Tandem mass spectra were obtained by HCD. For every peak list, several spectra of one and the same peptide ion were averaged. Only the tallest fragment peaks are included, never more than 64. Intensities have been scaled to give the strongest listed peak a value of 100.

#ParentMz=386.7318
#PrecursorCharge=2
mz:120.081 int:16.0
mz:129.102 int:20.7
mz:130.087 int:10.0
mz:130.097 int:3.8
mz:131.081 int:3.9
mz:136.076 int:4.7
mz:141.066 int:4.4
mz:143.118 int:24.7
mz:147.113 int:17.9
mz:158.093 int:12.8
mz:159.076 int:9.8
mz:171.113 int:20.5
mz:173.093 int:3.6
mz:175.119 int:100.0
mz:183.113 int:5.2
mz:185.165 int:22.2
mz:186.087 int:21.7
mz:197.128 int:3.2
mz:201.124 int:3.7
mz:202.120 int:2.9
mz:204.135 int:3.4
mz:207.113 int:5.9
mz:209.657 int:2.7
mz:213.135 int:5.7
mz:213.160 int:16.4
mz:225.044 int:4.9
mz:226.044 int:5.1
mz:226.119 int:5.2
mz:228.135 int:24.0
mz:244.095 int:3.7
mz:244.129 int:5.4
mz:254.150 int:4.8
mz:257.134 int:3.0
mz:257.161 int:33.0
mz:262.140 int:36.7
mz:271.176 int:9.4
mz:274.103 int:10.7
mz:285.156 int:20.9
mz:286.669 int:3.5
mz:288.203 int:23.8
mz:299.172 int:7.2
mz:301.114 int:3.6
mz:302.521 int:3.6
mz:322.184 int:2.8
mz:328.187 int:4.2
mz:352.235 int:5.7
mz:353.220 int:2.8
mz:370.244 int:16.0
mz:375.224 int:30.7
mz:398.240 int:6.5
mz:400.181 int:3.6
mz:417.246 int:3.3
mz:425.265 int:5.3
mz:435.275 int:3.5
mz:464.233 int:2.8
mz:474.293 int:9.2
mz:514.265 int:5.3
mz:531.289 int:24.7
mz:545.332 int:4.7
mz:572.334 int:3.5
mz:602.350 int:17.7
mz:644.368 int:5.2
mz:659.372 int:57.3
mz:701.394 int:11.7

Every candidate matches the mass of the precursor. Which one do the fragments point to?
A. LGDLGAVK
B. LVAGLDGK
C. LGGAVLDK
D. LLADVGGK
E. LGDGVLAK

C. Matched b and y ions stand at 4 for A, 4 for B, 11 for C, 3 for D and 4 for E.

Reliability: confident
Assignments: 659.372 y7 | 262.140 y2 | 375.224 y3 | 143.118 a2 | 228.135 b3 | 186.087 GGA internal | 285.156 GGAV internal | 129.102 y1-H2O | 171.113 b2 | 147.113 y1 | 602.350 y6 | 370.244 a5 | 130.087 y1-NH3 | 271.176 a4 | 474.293 y4 | 299.172 b4 | 398.240 b5 | 244.129 y2-H2O | 545.332 y5 | 328.187 VLD internal